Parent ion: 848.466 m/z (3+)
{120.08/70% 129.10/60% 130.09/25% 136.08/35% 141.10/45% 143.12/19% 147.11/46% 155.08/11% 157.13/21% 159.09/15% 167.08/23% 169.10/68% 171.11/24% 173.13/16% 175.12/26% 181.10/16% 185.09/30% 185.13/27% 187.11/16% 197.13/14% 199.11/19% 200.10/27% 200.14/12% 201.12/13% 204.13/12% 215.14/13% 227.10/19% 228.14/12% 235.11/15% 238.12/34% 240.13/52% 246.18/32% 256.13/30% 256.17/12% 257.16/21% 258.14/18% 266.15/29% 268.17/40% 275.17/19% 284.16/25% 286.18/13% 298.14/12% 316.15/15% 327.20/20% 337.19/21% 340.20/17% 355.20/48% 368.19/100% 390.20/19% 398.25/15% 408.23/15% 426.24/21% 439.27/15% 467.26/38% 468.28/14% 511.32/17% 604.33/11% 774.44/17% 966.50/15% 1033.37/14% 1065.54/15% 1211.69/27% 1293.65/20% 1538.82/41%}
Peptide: APSVALPAAQVPTEPGHFSVLLDVK
Confidence in the match: highly likely, 90%
Chemical formula: C117H187N29O34
Monoisotopic mass: 2542.3795 Da
Share of listed intensity explained: 55%
Backbone bonds with an ion: 8 of 24
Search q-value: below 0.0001
Source protein: SHSP domain-containing protein (HSPB6, A0ABI7X2P6)
Precursor neutral mass: 2542.376 Da
Annotated peaks: y1 = 147.11, y2 = 246.18, y11 = 1211.69, y14 = 1538.82, b2 = 169.10, b3 = 256.13, b4 = 355.20, b5 = 426.24, y1-H2O = 129.10, y1-NH3 = 130.09, b3-H2O = 238.12, b4-H2O = 337.19, b5-H2O = 408.23, a2 = 141.10, a3 = 228.14, a4 = 327.20, int PAA = 240.13, int SVA = 258.14, int PSV-H2O = 266.15, int PSV = 284.16, int PAAQ = 368.19, int PAAQV = 467.26, int PSVAL = 468.28, imm F = 120.08
Looks chimeric with: ISDFGQMAAGLTIDAGK [z=2] - b2 = 201.12, y2 = 204.13, y3 = 275.17, b3 = 316.15, y4 = 390.20, y6 = 604.33, y8 = 774.44

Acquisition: The sample under study is from Felis catus. Experimental condition: material: brain tissue; health: healthy. Proteins were digested with trypsin. Precursors were fragmented using HCD; instrument: Q Exactive HF.